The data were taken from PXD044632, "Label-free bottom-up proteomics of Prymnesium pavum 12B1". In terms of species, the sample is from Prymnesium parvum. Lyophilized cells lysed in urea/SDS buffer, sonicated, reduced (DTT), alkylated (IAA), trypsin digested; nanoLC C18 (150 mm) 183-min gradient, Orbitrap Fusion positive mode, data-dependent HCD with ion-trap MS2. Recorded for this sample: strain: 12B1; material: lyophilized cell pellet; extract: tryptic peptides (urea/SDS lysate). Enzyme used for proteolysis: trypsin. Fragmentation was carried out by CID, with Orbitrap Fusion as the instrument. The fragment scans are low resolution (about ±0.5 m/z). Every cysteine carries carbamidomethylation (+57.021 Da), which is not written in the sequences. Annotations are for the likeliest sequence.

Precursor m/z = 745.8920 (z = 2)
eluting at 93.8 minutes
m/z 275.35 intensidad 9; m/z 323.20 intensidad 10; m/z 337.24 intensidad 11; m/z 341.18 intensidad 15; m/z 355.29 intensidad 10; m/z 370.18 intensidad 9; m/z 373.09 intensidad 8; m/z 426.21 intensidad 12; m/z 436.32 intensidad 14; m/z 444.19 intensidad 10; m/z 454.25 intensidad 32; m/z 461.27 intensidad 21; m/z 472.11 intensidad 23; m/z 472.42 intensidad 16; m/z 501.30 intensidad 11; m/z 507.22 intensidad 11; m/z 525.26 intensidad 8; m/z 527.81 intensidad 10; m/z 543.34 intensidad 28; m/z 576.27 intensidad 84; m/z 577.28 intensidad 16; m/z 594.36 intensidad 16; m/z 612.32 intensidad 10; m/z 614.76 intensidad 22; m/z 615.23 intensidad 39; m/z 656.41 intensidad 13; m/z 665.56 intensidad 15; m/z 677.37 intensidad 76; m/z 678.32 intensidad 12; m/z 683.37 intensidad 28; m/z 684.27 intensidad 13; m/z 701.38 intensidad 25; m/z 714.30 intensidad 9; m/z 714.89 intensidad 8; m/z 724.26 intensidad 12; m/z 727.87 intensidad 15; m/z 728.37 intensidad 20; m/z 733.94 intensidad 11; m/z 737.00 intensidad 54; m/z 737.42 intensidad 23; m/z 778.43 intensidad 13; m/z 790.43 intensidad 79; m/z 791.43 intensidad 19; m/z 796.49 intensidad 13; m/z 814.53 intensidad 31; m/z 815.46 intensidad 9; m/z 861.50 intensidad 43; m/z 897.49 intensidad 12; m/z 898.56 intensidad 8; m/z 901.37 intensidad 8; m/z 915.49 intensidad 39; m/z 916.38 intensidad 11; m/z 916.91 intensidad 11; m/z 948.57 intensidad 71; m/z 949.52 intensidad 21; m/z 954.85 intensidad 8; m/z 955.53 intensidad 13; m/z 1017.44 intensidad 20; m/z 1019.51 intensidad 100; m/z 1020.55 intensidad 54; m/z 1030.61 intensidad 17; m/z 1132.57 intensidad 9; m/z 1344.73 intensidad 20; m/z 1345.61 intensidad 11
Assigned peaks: 275.35 [y2], 461.27 [y3], 576.27 [y4], 677.37 [y5], 790.43 [y6], 861.50 [y7], 948.57 [y8], 1019.51 [y9], 1132.57 [y10], 472.42 [b5], 543.34 [b6], 701.38 [b8], 814.53 [b9], 915.49 [b10], 1030.61 [b11], 1344.73 [b13], 341.18 [b4-18], 454.25 [b5-18], 525.26 [b6-18], 612.32 [b7-18], 683.37 [b8-18], 796.49 [b9-18], 897.49 [b10-18], 737.00 [prec-18^2], 577.28 [y4 iso1], 678.32 [y5 iso1], 684.27 [b8-18 iso1], 791.43 [y6 iso1], 815.46 [b9 iso1], 898.56 [b10-18 iso1], 916.38 [b10 iso1], 949.52 [y8 iso1], 1020.55 [y9 iso1], 1345.61 [b13 iso1]
Best hit: AVSTIASAITDWQK
Conf.: 0.99
Not ruled out: none close
PTMs: none
Molecular formula: C66H107N17O22
Calculated mass: 1489.7777 Da
Error: -5.5 ppm
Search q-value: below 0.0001